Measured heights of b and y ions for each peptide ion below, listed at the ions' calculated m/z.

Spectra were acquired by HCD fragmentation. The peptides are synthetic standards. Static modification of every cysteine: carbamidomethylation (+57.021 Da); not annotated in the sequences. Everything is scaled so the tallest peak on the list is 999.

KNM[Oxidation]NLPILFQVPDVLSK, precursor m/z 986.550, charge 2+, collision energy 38
147.113:207(y1) 234.145:530(y2)
243.145:77(b2) 347.229:326(y3)
390.181:78(b3) 443.256:14(y8²⁺)
446.297:269(y4) 470.768:32(b8²⁺)
504.223:48(b4) 544.302:39(b9²⁺)
561.324:67(y5) 617.308:208(b5)
658.377:999(y6) 714.360:40(b6)
757.445:150(y7) 827.444:198(b7)
885.504:27(y8) 940.528:210(b8)
1032.572:79(y9) 1087.597:68(b9)
1145.656:34(y10) 1215.655:40(b10)
1355.793:93(y12)

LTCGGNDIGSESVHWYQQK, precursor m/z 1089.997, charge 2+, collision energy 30
275.171:179(y2) 403.230:88(y3)
566.293:787(y4) 718.282:439(b7)
752.373:788(y5) 889.432:900(y6)
982.931:385(y17²⁺) 1075.532:324(y8)
1204.575:122(y9) 1348.628:999(y11)
1427.622:274(b14) 1461.712:307(y12)
1576.739:106(y13)

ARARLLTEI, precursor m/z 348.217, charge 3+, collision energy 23
132.102:150(y1) 228.146:9(b2)
341.230:40(b6²⁺) 391.753:208(b7²⁺)
456.275:999(b8²⁺)

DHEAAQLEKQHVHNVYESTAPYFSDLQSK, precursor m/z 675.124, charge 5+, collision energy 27
147.113:25(y1) 234.145:54(y2)
253.093:157(b2) 362.203:46(y3)
382.136:52(b3) 412.711:65(y7²⁺)
453.173:33(b4) 475.287:103(y4)
508.583:10(b13³⁺) 524.210:18(b5)
542.769:964(y9²⁺) 575.778:14(b10²⁺)
578.288:50(y10²⁺) 579.620:196(b15³⁺)
590.314:139(y5) 633.975:180(b16³⁺)
644.307:26(b11²⁺) 676.989:566(b17³⁺)
677.346:999(y6) 693.842:30(b12²⁺)
706.000:169(b18³⁺) 739.682:95(b19³⁺)
763.361:137(b20³⁺) 765.353:21(b7)
795.712:32(b21³⁺) 819.393:32(b14²⁺)
824.415:575(y7) 868.927:122(b15²⁺)
894.395:23(b8) 950.458:46(b16²⁺)
987.478:216(y8) 1014.980:82(b17²⁺)
1058.496:30(b18²⁺) 1084.531:224(y9)
1109.020:25(b19²⁺) 1144.538:59(b20²⁺)

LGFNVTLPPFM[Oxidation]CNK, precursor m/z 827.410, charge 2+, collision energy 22
147.113:2(y1) 261.156:3(y2)
318.181:8(b3) 421.186:11(y3)
432.224:30(b4) 455.202:6(y7²⁺)
531.293:92(b5) 568.222:12(y4)
632.340:70(b6) 668.823:9(y11²⁺)
715.290:2(y5) 742.357:2(y12²⁺)
745.424:276(b7) 770.868:3(y13²⁺)
812.343:24(y6) 842.477:8(b8)
909.396:999(y7) 1022.480:92(y8)
1086.598:6(b10) 1123.527:209(y9)
1222.596:24(y10) 1233.634:6(b11)
1336.639:10(y11)

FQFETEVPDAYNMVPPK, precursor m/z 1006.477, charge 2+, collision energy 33
147.113:98(y1) 244.166:188(y2)
276.134:475(b2) 341.218:999(y3)
423.203:114(b3) 440.287:39(y4)
552.245:45(b4) 571.327:9(y5)
653.293:28(b5) 685.370:22(y6)
782.336:36(b6) 848.433:12(y7)
881.404:23(b7) 919.471:38(y8)
1034.498:9(y9) 1131.550:300(y10)
1230.619:54(y11) 1359.661:24(y12)
1460.709:29(y13) 1589.752:13(y14)
1736.820:37(y15) 1865.841:10(b16)

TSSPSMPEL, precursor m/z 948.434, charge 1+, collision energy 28
358.197:999(y3) 460.204:66(b5)
489.238:139(y4) 591.244:156(b6)
673.323:351(y6) 760.355:68(y7)
817.340:51(b8)

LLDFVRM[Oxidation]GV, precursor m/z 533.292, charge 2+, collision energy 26
118.086:4(y1) 175.108:9(y2)
227.175:304(b2) 322.143:16(y3)
342.202:160(b3) 362.694:12(y6²⁺)
420.208:21(y7²⁺) 446.241:4(b7²⁺)
474.752:13(b8²⁺) 476.750:41(y8²⁺)
478.244:141(y4) 489.271:24(b4)
577.313:140(y5) 588.339:13(b5)
724.381:206(y6) 744.440:16(b6)
839.408:999(y7) 891.476:9(b7)
948.497:9(b8) 952.492:128(y8)

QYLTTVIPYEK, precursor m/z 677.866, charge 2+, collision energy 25
147.113:48(y1) 276.155:49(y2)
292.129:295(b2) 405.213:213(b3)
439.219:27(y3) 475.763:40(y8²⁺)
506.261:46(b4) 532.305:7(y9²⁺)
536.271:999(y4) 607.309:7(b5)
613.837:7(y10²⁺) 649.356:465(y5)
706.377:40(b6) 748.424:315(y6)
819.461:46(b7) 849.472:493(y7)
950.519:639(y8) 1063.603:500(y9)
1208.620:8(b10) 1226.667:42(y10)

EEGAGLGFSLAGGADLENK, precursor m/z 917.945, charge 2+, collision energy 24
261.156:144(y2) 316.114:108(b3)
387.151:80(b4) 390.198:112(y3)
444.173:60(b5) 503.282:143(y4)
557.257:193(b6) 618.309:107(y5)
689.346:62(y6) 746.368:51(y7)
761.346:109(b8) 788.902:77(y17²⁺)
803.389:681(y8) 874.427:677(y9)
961.463:86(b10) 987.511:297(y10)
1032.500:88(b11) 1074.543:658(y11)
1221.611:291(y12) 1278.632:999(y13)
1391.717:140(y14) 1448.738:319(y15)

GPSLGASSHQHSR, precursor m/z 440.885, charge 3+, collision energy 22
155.081:143(b2) 175.119:7(y1)
242.114:145(b3) 262.151:17(y2)
264.138:6(y4²⁺) 332.667:23(y5²⁺)
355.198:34(b4) 376.183:26(y6²⁺)
399.210:33(y3) 419.699:92(y7²⁺)
455.218:117(y8²⁺) 483.256:5(b6)
483.729:999(y9²⁺) 527.268:34(y4)
540.271:376(y10²⁺) 583.787:813(y11²⁺)
632.313:8(y12²⁺) 664.327:19(y5)
751.359:13(y6) 838.391:12(y7)
966.450:15(y9)

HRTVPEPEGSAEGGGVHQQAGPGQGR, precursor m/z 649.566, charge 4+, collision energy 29
360.693:447(b6²⁺) 409.219:148(b7²⁺)
473.741:590(b8²⁺) 494.283:74(b4)
502.251:204(b9²⁺) 514.273:123(y5)
518.258:182(y10²⁺) 545.767:259(b10²⁺)
566.605:42(b17³⁺) 571.295:212(y6)
581.286:297(b11²⁺) 609.291:93(b18³⁺)
624.813:411(y13²⁺) 625.961:999(y20³⁺)
642.332:123(y7) 645.807:846(b12²⁺)
651.977:71(b19³⁺) 653.324:912(y14²⁺)
674.318:100(b13²⁺) 675.656:94(b20³⁺)
701.326:50(y22³⁺) 717.845:722(y15²⁺)
720.379:719(b6) 731.339:62(b15²⁺)
753.364:474(y16²⁺) 770.390:116(y8)
780.874:76(b16²⁺) 796.880:273(y17²⁺)
825.391:748(y18²⁺) 849.403:94(b17²⁺)
889.912:131(y19²⁺) 898.449:109(y9)
938.438:242(y20²⁺) 946.474:95(b8)
1003.496:60(b9) 1035.508:60(y10)